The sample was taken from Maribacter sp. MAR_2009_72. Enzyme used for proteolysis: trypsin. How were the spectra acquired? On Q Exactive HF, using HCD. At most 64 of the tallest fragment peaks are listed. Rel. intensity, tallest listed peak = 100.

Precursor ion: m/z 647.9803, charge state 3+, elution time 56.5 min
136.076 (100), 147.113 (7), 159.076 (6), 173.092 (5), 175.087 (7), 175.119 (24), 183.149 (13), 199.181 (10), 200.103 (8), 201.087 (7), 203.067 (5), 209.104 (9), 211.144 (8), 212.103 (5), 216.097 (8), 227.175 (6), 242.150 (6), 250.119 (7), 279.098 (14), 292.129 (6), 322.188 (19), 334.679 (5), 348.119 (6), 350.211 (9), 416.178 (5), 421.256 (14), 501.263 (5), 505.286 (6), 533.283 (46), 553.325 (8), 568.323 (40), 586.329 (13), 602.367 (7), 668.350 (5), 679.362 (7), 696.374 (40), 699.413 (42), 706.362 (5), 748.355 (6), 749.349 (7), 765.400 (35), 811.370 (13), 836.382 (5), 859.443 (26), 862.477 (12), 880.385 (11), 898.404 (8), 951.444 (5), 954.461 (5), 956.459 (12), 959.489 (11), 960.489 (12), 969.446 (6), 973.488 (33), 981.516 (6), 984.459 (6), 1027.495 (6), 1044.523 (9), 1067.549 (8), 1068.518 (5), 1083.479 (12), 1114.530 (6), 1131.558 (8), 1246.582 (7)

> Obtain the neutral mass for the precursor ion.
1940.919 Da; that is (m/z − 1.00728) times 3.

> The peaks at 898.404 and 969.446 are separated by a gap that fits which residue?
The gap amounts to 71.042; the matching residue is alanine (A) at residue mass 71.037.

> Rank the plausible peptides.
- AHGGPLYDSANYQFVFR (99%)

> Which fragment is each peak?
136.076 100 immonium Y
147.113 7 ?
159.076 6 SA internal
173.092 5 ?
175.087 7 ?
175.119 24 y1
183.149 13 PL-CO internal
199.181 10 ?
200.103 8 ?
201.087 7 ?
203.067 5 DS internal
209.104 9 b2
211.144 8 PL internal
212.103 5 GGP internal
216.097 8 ?
227.175 6 ?
242.150 6 ?
250.119 7 ?
279.098 14 YD internal
292.129 6 YQ internal
322.188 19 y2
334.679 5 ?
348.119 6 ?
350.211 9 ?
416.178 5 ?
421.256 14 y3
501.263 5 ?
505.286 6 a6
533.283 46 b6
553.325 8 ?
568.323 40 y4
586.329 13 ?
602.367 7 ?
668.350 5 ?
679.362 7 y5-NH3
696.374 40 y5
699.413 42 ?
706.362 5 ?
748.355 6 ?
749.349 7 ?
765.400 35 ?
811.370 13 b8
836.382 5 ?
859.443 26 y6
862.477 12 ?
880.385 11 b9-H2O
898.404 8 b9
951.444 5 ?
954.461 5 ?
956.459 12 y7-NH3
959.489 11 ?
960.489 12 ?
969.446 6 b10
973.488 33 y7
981.516 6 ?
984.459 6 ?
1027.495 6 y8-NH3
1044.523 9 y8
1067.549 8 ?
1068.518 5 ?
1083.479 12 b11
1114.530 6 y9-NH3
1131.558 8 y9
1246.582 7 y10

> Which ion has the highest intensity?
The peak at m/z 136.076 is assigned to immonium Y, which represents the immonium ion of tyrosine.

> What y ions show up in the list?
y1, y2, y3, y4, y5, y6, y7, y8, y9 and y10.

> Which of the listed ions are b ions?
b2, b6, b8, b9, b10 and b11.

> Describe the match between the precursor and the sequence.
That is an error of +1.1 ppm, since the calculated m/z is 647.9796.